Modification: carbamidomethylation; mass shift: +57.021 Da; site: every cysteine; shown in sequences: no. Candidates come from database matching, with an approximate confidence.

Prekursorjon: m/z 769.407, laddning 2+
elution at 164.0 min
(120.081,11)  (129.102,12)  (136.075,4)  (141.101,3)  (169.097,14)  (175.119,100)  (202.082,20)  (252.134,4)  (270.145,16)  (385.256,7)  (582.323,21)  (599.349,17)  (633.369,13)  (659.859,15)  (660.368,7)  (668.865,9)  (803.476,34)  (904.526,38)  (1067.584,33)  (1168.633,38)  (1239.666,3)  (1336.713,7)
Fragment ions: {"175.119": "y1", "385.256": "y3", "633.369": "y5", "803.476": "y7", "904.526": "y8", "1067.584": "y9", "1168.633": "y10", "1239.666": "y11", "1336.713": "y12", "668.865": "y12²⁺", "202.082": "b2", "659.859": "y12-H2O²⁺", "141.101": "internal-PA-CO", "169.097": "internal-PA", "252.134": "internal-PAT-H2O", "270.145": "internal-PAT", "120.081": "immonium F", "136.075": "immonium Y"}
Sequence: SNPATYTGIFTPIR
Confidence: toss-up, 50%
Competing matches: SNPATYTGLFTPIR (toss-up, 50%)
I/L variants: identical fragment masses.
Observed mass: 1536.799 Da

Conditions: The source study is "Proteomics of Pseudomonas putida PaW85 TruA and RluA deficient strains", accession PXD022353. Biological source: Pseudomonas putida KT2440. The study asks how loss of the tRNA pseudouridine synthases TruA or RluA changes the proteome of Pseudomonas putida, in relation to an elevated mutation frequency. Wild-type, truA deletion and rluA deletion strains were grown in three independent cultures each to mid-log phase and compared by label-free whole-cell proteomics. Sample conditions: strain: PaW85 (KT2440 isogenic); material: whole cells; genotype: truA deletion; medium: M9 glucose + casamino acids; time: mid-log phase. Enzymatic digestion was performed using trypsin. Recorded on LTQ Orbitrap XL.